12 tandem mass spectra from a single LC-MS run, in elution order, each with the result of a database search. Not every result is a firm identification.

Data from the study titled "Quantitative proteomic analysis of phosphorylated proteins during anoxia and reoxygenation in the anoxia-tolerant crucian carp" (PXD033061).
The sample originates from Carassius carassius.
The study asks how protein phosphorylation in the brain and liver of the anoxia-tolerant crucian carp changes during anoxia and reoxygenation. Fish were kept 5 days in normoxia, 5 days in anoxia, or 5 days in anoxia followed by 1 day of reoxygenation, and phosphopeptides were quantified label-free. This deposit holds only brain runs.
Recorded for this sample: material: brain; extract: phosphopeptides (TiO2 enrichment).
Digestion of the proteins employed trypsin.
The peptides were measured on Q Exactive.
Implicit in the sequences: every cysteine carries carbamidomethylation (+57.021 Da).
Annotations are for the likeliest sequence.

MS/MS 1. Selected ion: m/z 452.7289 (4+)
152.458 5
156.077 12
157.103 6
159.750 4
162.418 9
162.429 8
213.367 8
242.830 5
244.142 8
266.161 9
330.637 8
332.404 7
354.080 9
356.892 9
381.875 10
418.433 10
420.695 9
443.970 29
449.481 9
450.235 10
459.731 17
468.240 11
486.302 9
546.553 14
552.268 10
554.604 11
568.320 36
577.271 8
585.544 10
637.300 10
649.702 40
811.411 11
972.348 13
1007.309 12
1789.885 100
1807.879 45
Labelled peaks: [(568.320, "b5"), (459.731, "b8-NH3++"), (554.604, "b14+++"), (468.240, "b8++"), (552.268, "y9++"), (266.161, "y2-H2O"), (244.142, "b2")]
Peptide: RSPLNHTEVHESHHK [90%]

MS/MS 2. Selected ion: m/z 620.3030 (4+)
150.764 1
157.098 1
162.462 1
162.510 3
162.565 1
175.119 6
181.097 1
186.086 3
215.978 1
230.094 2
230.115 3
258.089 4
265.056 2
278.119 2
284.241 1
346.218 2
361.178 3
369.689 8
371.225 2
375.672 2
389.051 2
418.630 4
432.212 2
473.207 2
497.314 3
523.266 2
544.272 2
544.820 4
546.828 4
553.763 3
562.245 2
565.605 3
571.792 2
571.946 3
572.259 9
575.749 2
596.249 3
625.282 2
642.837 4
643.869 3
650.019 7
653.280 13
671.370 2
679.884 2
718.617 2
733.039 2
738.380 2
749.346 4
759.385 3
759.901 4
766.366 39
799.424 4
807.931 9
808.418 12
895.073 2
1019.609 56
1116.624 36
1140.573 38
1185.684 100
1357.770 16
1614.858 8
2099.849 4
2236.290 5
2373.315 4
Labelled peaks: [(1185.684, "y11-H3PO4"), (1019.609, "y9"), (766.366, "b7"), (1357.770, "y13-H3PO4"), (653.280, "b6"), (807.931, "y15-H3PO4++"), (1614.858, "y15-H3PO4"), (175.119, "y1"), (544.820, "y10-H3PO4++"), (749.346, "b7-NH3"), (258.089, "int. PC"), (643.869, "y12-H3PO4++"), (497.314, "y4"), (186.086, "b2"), (625.282, "a6"), (230.094, "int. PC-CO"), (432.212, "b8++"), (265.056, "int. PS[+79.9663]")]
Peptide: GQCVHALPCATPS[+79.9663]PPTARPPKR [98%]

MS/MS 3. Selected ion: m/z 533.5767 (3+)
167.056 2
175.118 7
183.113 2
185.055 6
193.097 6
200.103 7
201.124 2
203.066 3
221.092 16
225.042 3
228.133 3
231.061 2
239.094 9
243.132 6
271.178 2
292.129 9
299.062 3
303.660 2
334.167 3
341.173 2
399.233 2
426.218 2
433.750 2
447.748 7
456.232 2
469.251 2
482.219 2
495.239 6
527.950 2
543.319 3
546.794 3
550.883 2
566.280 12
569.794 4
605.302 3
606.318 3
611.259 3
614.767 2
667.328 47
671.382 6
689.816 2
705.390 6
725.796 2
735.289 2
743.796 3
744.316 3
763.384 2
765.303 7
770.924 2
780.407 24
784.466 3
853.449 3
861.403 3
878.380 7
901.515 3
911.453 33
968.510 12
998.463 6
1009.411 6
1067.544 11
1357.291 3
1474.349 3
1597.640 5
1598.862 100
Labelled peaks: [(667.328, "y6-H3PO4"), (911.453, "y8-H3PO4"), (780.407, "y7-H3PO4"), (221.092, "b2"), (566.280, "y5-H3PO4"), (1067.544, "y10-H3PO4"), (292.129, "b3"), (878.380, "y7"), (175.118, "y1"), (765.303, "y6"), (200.103, "int. GAA"), (1009.411, "y8"), (495.239, "y4-H3PO4"), (193.097, "a2"), (569.794, "y11-H3PO4++"), (228.133, "int. AGV"), (334.167, "y6-H3PO4++"), (605.302, "y12-H3PO4++"), (456.232, "y8-H3PO4++"), (689.816, "y13++"), (426.218, "y3")]
Peptide: YGAAAGVMITAS[+79.9663]HNR [98%]
Probably co-isolated: DDGEVEEEDDHHIEFCR, charge 4, m/z 533.46; its peaks: b2 231.061, y3 482.219, y4 611.259, y6 861.403, y7 998.463

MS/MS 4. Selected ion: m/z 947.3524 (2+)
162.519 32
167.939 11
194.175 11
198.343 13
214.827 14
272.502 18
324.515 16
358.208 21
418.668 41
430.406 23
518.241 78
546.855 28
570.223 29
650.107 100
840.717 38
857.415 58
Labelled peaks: [(518.241, "y4"), (857.415, "y7"), (358.208, "y3")]
Peptide: S[+79.9663]ETSSNPSS[+79.9663]PEICPNK [10%]; SETSS[+79.9663]NPSS[+79.9663]PEICPNK [10%]; S[+79.9663]ETSS[+79.9663]NPSSPEICPNK [5%]; S[+79.9663]ETS[+79.9663]SNPSSPEICPNK [5%]

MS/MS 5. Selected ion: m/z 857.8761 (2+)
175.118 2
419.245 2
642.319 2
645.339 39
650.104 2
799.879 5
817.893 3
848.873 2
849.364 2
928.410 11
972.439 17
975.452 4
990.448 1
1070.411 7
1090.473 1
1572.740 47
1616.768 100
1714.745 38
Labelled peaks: [(645.339, "y5"), (1714.745, "precursor"), (972.439, "b9-H3PO4"), (1070.411, "b9"), (975.452, "y8"), (848.873, "precursor-H2O++"), (849.364, "precursor-NH3++"), (642.319, "b6-H3PO4"), (419.245, "y3"), (175.118, "y1"), (1090.473, "y9")]
Peptide: SRLTS[+79.9663]DNTDPEIMR [40%]; S[+79.9663]RLTSDNTDPEIMR [35%]; SRLT[+79.9663]SDNTDPEIMR [15%]

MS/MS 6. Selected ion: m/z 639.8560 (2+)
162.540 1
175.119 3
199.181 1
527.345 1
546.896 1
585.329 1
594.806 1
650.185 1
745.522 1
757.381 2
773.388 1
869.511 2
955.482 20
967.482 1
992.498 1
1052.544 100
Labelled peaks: [(1052.544, "y10"), (955.482, "y9"), (175.119, "y1"), (757.381, "y7"), (585.329, "y5"), (199.181, "a2")]
Peptide: LLPPTGDELPAR [90%]

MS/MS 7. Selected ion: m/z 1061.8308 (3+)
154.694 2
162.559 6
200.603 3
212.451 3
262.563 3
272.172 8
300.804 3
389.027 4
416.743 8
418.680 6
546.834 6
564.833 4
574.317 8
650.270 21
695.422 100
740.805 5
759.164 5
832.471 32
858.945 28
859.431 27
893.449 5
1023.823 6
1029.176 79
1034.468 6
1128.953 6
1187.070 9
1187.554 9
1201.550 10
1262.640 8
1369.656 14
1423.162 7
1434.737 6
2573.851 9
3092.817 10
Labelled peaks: [(695.422, "y6"), (1029.176, "precursor-H3PO4+++"), (832.471, "y7"), (858.945, "y16++"), (1369.656, "b13-H3PO4"), (1201.550, "b11"), (1187.070, "y23-H3PO4++"), (1262.640, "y11"), (574.317, "y10++"), (416.743, "y7++"), (272.172, "y2"), (1034.468, "b20-H3PO4++"), (1434.737, "y13"), (893.449, "y17-H3PO4++")]
Peptide: KINDLEGGQMDVS[+79.9663]PGQTADESVHPVNIPR [90%]

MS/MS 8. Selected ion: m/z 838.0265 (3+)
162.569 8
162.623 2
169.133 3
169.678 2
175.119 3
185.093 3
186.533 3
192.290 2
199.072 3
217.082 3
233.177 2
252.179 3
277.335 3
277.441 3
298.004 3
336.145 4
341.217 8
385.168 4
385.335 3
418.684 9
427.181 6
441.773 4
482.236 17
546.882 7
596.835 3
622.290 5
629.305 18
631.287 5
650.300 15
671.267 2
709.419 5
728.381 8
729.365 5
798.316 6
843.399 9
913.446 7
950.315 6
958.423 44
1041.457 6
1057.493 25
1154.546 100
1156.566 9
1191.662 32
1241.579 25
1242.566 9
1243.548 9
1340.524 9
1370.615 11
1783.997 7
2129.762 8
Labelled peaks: [(1154.546, "y10"), (958.423, "y8"), (1057.493, "y9"), (1241.579, "y11"), (629.305, "y5"), (482.236, "y4"), (1370.615, "y12"), (1340.524, "b11-H2O"), (843.399, "y7"), (427.181, "int. PVDD"), (217.082, "int. SE"), (175.119, "y1"), (185.093, "int. SP"), (199.072, "int. SE-H2O")]
Peptide: RKS[+79.9663]IDDSEMESPVDDVFYSGR [50%]; RKSIDDS[+79.9663]EMESPVDDVFYSGR [45%]

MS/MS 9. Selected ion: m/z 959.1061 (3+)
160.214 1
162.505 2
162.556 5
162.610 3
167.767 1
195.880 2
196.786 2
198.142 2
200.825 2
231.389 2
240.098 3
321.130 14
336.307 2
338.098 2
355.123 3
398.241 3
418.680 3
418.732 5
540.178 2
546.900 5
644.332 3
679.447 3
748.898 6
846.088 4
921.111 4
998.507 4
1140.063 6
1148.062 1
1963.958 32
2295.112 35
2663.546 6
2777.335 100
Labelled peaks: [(2295.112, "y21"), (1963.958, "y18"), (998.507, "y9"), (398.241, "y4"), (355.123, "b3-H3PO4"), (240.098, "b2-H3PO4"), (1148.062, "y21++")]
Peptide: [+42.0106]-S[+79.9663]QDKPAYPIMGENNPLHNSVYGPPK [90%]

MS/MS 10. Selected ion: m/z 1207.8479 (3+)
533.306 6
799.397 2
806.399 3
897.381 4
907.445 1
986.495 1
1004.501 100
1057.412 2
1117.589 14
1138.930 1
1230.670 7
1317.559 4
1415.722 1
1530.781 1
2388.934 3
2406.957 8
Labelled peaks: [(1004.501, "y10"), (1117.589, "y11"), (2406.957, "b20-H3PO4"), (1230.670, "y12"), (533.306, "y5"), (897.381, "b7"), (1317.559, "b10"), (806.399, "y8"), (1057.412, "b8"), (799.397, "b7-H3PO4"), (907.445, "y9"), (1530.781, "y15"), (986.495, "y10-H2O")]
Peptide: RTS[+79.9663]ETLECFLS[+79.9663]DEESFDGQLIPTSADSLASR [20%]; RTS[+79.9663]ETLECFLSDEES[+79.9663]FDGQLIPTSADSLASR [20%]; RT[+79.9663]SETLECFLS[+79.9663]DEESFDGQLIPTSADSLASR [10%]; RTSET[+79.9663]LECFLS[+79.9663]DEESFDGQLIPTSADSLASR [10%]

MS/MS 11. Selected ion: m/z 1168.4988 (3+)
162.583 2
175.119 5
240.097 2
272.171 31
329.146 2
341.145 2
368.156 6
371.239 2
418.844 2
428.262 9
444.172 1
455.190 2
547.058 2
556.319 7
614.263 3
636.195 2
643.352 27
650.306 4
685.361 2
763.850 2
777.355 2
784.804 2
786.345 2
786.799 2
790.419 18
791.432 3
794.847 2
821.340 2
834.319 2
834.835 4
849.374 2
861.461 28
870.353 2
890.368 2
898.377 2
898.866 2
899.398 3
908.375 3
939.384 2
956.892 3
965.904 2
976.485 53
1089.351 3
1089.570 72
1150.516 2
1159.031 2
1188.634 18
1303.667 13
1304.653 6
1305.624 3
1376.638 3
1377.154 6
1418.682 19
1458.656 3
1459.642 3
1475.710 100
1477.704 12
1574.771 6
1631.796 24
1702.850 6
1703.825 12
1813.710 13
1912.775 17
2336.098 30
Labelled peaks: [(1475.710, "y14"), (1089.570, "y10"), (976.485, "y9"), (272.171, "y2"), (861.461, "y8"), (643.352, "y6"), (1631.796, "y16"), (1418.682, "y13"), (1188.634, "y11"), (790.419, "y7"), (1303.667, "y12"), (428.262, "y4"), (556.319, "y5"), (1574.771, "y15"), (1702.850, "y17"), (175.119, "y1"), (1376.638, "y26++"), (1458.656, "y27-NH3++"), (614.263, "int. PQDCL"), (329.146, "b4-H3PO4"), (371.239, "y3"), (341.145, "int. PQD"), (965.904, "b19-H3PO4++")]
Peptide: STS[+79.9663]AGST[+79.9663]PTHTPQDCLAGVGDDVLDAFSQGVPR [10%]; S[+79.9663]TSAGST[+79.9663]PTHTPQDCLAGVGDDVLDAFSQGVPR [10%]; STSAGST[+79.9663]PTHT[+79.9663]PQDCLAGVGDDVLDAFSQGVPR [10%]; STS[+79.9663]AGSTPTHT[+79.9663]PQDCLAGVGDDVLDAFSQGVPR [10%]

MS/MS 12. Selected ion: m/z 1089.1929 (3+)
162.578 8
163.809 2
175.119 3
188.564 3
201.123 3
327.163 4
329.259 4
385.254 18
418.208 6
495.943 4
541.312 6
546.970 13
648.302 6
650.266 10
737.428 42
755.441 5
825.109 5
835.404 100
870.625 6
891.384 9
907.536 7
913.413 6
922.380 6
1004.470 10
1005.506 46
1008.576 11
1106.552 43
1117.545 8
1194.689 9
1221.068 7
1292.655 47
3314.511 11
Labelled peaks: [(835.404, "y7"), (1292.655, "y12"), (1005.506, "y9"), (1106.552, "y10"), (737.428, "y7-H3PO4"), (385.254, "y3"), (1008.576, "y10-H3PO4"), (1004.470, "b9"), (1194.689, "y12-H3PO4"), (891.384, "b8"), (1117.545, "b10"), (907.536, "y9-H3PO4"), (648.302, "b6"), (418.208, "y7++"), (541.312, "y5-H3PO4"), (201.123, "a2"), (175.119, "y1")]
Peptide: LDFSGQENLLNDLNDDGISVTGLPVSS[+79.9663]PLR [70%]; LDFSGQENLLNDLNDDGISVTGLPVS[+79.9663]SPLR [20%]